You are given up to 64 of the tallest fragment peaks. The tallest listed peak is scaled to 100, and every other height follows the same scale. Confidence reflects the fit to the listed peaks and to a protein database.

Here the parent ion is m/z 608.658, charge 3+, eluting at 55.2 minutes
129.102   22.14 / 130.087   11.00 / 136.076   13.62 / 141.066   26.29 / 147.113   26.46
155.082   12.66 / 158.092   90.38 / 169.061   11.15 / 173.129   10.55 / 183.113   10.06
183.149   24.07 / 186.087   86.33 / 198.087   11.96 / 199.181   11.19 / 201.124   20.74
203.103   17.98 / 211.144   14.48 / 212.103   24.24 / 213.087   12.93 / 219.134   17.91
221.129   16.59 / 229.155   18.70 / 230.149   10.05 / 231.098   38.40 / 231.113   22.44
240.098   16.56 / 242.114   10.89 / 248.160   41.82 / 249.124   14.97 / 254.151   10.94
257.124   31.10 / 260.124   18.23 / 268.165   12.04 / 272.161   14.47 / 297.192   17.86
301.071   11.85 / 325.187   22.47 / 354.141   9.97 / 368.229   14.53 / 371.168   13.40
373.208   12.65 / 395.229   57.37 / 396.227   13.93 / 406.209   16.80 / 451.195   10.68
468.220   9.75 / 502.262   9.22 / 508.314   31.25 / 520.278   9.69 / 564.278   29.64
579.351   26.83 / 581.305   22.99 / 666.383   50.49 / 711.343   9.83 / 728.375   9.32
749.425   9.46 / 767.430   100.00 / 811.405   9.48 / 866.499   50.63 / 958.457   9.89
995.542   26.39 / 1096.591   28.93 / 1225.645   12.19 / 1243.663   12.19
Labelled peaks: 129.102 [y1-H2O], 130.087 [y1-NH3], 147.113 [y1], 155.082 [int. GP], 158.092 [a2], 169.061 [b2-NH3], 173.129 [int. VT-CO], 183.113 [int. VT-H2O], 183.149 [int. PL-CO], 186.087 [b2], 201.124 [int. VT], 203.103 [int. TE-CO], 211.144 [int. PL], 212.103 [int. GGP], 213.087 [int. TE-H2O], 221.129 [int. FT-CO], 230.149 [y2-H2O], 231.098 [int. TE], 231.113 [int. FT-H2O], 240.098 [b3-NH3], 242.114 [int. TSA-H2O], 248.160 [y2], 249.124 [int. FT], 254.151 [int. SAL-H2O], 257.124 [b3], 260.124 [int. TSA], 268.165 [int. GPL], 272.161 [int. SAL], 325.187 [int. GGPL], 354.141 [b5-NH3], 371.168 [b5], 373.208 [int. TSAL], 395.229 [y3], 451.195 [b6-NH3], 468.220 [b6], 508.314 [y4], 564.278 [b7-NH3], 579.351 [y5], 581.305 [b7], 666.383 [y6], 711.343 [b8-NH3], 728.375 [b8], 749.425 [y7-H2O], 767.430 [y7], 811.405 [b9-H2O], 866.499 [y8], 958.457 [b10], 995.542 [y9], 1096.591 [y10], 1225.645 [y11-H2O], 1243.663 [y11]
Best hit: NAAGGPLFTEVTSALFTK
Confidence in the match: high
Intensity explained: 86% | Backbone bonds with an ion: 15 of 17 | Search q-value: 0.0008 | Precursor neutral mass: 1822.952 Da | Specificity: one end was not made by the enzyme | Stretches of unproven order: N1-A2

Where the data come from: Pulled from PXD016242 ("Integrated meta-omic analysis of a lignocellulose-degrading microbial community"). The sample: organism: SEM1b microbial consortium (Ruminiclostridium thermocellum, Coprothermobacter proteolyticus, Methanothermobacter thermautotrophicus and others); material: cells from culture; medium: spruce cellulose medium; time: 38 h. Proteins were cut into peptides with trypsin. MS/MS on Q Exactive, fragmentation by HCD.